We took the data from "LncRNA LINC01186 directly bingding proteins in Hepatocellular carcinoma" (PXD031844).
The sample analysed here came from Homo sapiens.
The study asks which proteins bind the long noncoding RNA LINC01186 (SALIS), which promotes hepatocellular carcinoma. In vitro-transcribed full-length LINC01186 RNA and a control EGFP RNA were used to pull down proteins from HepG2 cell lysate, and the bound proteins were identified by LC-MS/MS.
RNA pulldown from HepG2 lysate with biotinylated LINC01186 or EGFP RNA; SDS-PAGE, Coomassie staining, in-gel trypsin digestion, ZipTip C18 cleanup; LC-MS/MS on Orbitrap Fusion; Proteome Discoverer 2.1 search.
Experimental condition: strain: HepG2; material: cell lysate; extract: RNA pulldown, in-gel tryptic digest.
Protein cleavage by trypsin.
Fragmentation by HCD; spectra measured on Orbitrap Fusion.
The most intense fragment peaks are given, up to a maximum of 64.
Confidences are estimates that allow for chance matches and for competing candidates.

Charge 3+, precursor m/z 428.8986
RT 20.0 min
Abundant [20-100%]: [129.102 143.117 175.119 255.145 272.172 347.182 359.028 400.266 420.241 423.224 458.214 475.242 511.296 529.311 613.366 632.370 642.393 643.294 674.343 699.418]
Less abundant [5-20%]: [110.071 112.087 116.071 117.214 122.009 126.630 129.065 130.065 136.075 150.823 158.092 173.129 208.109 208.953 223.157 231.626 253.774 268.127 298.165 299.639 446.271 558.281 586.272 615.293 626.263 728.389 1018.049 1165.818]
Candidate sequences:
1. RWDQGLEKPR	99%
Modifications: none | Monoisotopic mass: 1283.6735 Da | Mass error: +0.4 ppm | Intensity explained: 52% | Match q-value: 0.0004 | Source protein: Protein flightless-1 homolog (FLII, Q13045) | Taxon: Homo sapiens | Residues the ladder does not order: R1-D3
Peak annotations: 112.087 = imm R-NH3; 158.092 = y1-NH3; 175.119 = y1; 255.145 = y2-NH3; 272.172 = y2; 400.266 = y3; 423.224 = parent-NH3(3+); 458.214 = b3; 511.296 = y4-H2O; 529.311 = y4; 558.281 = a4; 586.272 = b4; 626.263 = b5-NH3; 642.393 = y5; 643.294 = b5; 699.418 = y6